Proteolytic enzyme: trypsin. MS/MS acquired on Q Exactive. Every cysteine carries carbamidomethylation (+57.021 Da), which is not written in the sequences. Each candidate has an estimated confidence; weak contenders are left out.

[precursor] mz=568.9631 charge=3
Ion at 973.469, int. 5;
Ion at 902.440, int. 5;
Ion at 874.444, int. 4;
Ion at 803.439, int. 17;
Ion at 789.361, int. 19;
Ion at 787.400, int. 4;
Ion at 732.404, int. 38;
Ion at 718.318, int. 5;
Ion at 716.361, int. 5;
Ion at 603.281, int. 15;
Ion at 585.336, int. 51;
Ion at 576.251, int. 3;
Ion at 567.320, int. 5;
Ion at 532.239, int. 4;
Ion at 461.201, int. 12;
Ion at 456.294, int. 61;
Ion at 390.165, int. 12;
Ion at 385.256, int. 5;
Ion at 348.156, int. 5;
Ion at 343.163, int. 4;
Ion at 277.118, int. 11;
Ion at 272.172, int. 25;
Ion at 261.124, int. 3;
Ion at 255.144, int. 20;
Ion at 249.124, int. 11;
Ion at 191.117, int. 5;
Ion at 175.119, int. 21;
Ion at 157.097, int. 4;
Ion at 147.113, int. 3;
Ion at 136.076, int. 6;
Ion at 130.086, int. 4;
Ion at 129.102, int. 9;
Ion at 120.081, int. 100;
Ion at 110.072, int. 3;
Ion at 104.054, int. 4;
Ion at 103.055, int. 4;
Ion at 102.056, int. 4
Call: WPYEAAALAFEAIPR
Estimated probability: 70%
Could also be: WPYEAAAIAFEAIPR (prob. 30%)
Neutral mass: 1703.867 Da
Peaks accounted for for the first candidate:
175.12 y1
272.17 y2
385.26 y3
456.29 y4
585.34 y5
732.40 y6
803.44 y7
576.25 b4
718.32 b6
789.36 b7
902.44 b8
973.47 b9
255.14 y2-NH3
567.32 y5-H2O
874.44 a8
249.12 int. FE-CO
261.12 int. PY
277.12 int. FE
343.16 int. EAAA
348.16 int. AFE
390.17 int. PYE
461.20 int. PYEA
532.24 int. PYEAA
603.28 int. PYEAAA
102.06 imm. E
120.08 imm. F
136.08 imm. Y